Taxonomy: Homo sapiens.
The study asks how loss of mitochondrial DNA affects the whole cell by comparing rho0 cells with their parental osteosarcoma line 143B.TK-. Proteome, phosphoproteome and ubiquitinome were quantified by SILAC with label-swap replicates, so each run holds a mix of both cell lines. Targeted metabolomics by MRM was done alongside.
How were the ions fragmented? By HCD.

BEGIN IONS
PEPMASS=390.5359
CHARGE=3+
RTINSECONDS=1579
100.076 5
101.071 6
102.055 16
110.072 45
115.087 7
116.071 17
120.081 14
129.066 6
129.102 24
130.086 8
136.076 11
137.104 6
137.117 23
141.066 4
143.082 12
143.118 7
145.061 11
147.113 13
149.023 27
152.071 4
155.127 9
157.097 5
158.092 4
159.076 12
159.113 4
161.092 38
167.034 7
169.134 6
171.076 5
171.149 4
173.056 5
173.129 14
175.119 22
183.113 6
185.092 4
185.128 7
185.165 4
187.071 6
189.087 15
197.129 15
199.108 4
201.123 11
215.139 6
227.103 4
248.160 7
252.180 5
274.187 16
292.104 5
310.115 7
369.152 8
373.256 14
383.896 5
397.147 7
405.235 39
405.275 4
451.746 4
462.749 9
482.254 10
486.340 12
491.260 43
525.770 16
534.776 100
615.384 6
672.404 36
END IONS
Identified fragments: y1 +R 175.119 | y2 +V 274.187 | y3 +V 373.256 | y4 +L 486.340 | y5 +E 615.384 | y6 +G 672.404 | y7²⁺ +H 405.235 | y8²⁺ +D 462.749 | y9²⁺ +G 491.260 | y10²⁺ +S 534.776 | b2 +TS 189.087 | y1-NH3 158.092 | y9-H2O²⁺ 482.254 | y10-H2O²⁺ 525.770 | b2-H2O 171.076 | a2 161.092 | int(SG) 145.061 | int(GE-CO) 159.076 | int(GD) 173.056 | int(GE) 187.071 | int(GDH) 310.115 | int(SGDH) 397.147 | immonium E 102.055 | immonium H 110.072
Best match: TSGDHGELVVR
Confidence: secure
Not ruled out: none
Formula: C48H80N16O18; Calculated monoisotopic mass: 1168.5836 Da; Precursor neutral mass: 1168.586 Da